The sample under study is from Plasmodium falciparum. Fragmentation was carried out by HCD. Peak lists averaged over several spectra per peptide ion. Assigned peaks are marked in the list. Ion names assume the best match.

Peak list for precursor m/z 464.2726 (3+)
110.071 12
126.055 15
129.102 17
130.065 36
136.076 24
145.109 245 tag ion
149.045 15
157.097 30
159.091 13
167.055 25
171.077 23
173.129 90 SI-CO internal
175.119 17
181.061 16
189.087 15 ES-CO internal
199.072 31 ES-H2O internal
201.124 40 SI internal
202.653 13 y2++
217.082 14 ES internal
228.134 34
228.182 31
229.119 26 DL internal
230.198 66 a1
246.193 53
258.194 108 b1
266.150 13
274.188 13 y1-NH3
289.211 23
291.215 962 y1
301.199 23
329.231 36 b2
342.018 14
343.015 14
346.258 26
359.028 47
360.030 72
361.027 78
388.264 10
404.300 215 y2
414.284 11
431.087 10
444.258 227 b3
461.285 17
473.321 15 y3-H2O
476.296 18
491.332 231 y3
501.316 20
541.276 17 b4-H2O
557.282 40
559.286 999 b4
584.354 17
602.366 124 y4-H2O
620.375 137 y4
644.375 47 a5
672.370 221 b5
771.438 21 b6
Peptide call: [+144.1021]-LADDLVESIK[+144.1021] (99%)
Formula: C56[13C]6H107N13[15N]2O20
Monoisotopic mass: 1389.7959 Da